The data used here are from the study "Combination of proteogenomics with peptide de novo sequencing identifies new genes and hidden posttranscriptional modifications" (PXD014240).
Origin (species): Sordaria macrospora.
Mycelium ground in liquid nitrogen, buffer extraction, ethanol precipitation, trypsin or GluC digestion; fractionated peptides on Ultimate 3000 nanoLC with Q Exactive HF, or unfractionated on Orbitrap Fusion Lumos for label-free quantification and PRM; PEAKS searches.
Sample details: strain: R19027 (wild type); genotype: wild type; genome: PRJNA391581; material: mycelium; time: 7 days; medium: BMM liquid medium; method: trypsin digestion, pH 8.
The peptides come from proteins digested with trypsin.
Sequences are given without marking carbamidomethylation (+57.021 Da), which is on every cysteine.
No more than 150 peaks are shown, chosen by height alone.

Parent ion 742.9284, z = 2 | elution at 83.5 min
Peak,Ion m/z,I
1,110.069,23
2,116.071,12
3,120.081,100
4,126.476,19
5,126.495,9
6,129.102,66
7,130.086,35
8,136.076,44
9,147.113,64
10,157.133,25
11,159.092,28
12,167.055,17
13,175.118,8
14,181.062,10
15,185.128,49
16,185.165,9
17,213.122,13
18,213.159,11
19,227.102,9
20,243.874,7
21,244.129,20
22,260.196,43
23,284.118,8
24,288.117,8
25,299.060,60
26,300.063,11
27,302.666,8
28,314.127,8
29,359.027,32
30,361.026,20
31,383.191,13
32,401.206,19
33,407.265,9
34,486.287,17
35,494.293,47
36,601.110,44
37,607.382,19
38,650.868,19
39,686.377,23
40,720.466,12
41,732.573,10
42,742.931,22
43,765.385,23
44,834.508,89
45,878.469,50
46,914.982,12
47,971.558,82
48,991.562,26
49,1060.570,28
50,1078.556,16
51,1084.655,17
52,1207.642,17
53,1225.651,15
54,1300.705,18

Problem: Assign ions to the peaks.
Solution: 110.069 (Imm-H), 120.081 (Imm-F), 129.102 (y1-H2O), 130.086 (y1-NH3), 147.113 (y1), 157.133 (a2), 185.128 (b2), 260.196 (y2), 288.117 (int(ATD)), 383.191 (b7++), 401.206 (b4), 407.265 (y3), 486.287 (y8++), 494.293 (y4), 607.382 (y5), 650.868 (y11++), 686.377 (y12++), 720.466 (y6), 742.931 (precursor++), 765.385 (b7), 834.508 (y7), 878.469 (b8), 971.558 (y8), 991.562 (b9), 1060.570 (b10-H2O), 1084.655 (y9), 1207.642 (b11-H2O), 1225.651 (b11), 1300.705 (y11)

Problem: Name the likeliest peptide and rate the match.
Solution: LATDLHNLLSFLK
How sure: 99%

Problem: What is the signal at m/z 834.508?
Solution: You are looking at y7 at m/z 834.508, which corresponds to the last 7 residues (NLLSFLK), charge 1+.

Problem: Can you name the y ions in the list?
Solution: y1, y2, y3, y4, y5, y6, y7, y8, y9, y11 and y12.

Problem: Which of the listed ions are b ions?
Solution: b2, b4, b7, b8, b9 and b11.